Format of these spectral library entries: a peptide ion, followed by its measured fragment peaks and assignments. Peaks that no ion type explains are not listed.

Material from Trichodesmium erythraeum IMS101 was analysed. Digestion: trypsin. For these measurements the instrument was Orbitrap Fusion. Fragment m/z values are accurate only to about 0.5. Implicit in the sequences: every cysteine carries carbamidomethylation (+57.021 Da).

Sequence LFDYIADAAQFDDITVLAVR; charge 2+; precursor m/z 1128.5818
175.13 228 y1
233.17 287 a2
261.24 227 b2
274.10 263 y2
345.07 311 y3
376.13 999 b3
458.29 336 y4
511.23 365 a4
539.32 255 y5-H2O or b4
695.39 395 a6
771.37 814 y7
772.43 501 y7 iso1
838.40 284 b7
859.41 231 y16^2
1148.59 540 y10
1149.61 431 y10 iso1
1276.75 234 y11
1347.78 405 y12
1418.69 209 y13
1533.77 392 y14
1604.78 667 y15
1605.84 420 y15 iso1
How sure: 99%

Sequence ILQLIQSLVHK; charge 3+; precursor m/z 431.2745
147.03 98 y1
199.15 999 a2
227.14 340 b2
266.16 544 y2-H2O
284.10 626 y2
338.16 122 b3-NH3
355.16 777 b3 or b6^2
383.22 431 y3
384.21 71 y3 iso1
440.27 178 a4
455.37 92 b8^2
468.27 86 b4
479.33 78 y4-NH3
583.33 531 y5
584.29 223 y5 iso1
711.39 286 y6
824.46 379 y7
825.47 152 y7 iso1
937.53 81 y8
How sure: 99%

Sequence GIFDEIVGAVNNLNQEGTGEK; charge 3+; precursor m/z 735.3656
143.18 436 a2
147.09 104 y1
171.16 200 b2
258.17 89 y2-H2O
333.15 203 y3
415.14 144 b4-H2O
434.22 172 y4
473.20 110 y5-H2O
491.26 504 y5
492.23 139 y5 iso1
534.26 121 a5
544.24 93 b5-H2O
562.22 183 b5
602.28 241 y11^2 or y6-H2O
620.25 460 y6
621.30 176 y6 iso1
675.30 90 b6
730.32 138 y7-H2O
731.27 275 y7-NH3
748.34 305 y7
749.32 156 y7 iso1
831.31 103 b8
844.38 82 y8-H2O
845.32 288 y8-NH3
846.34 139 y8-NH3 iso1
857.44 252 b16^2
862.37 999 y8
863.36 604 y8 iso1
902.39 95 b9
975.45 232 y9
1089.46 197 y10
1090.48 138 y10 iso1
1203.47 237 y11
How sure: 99%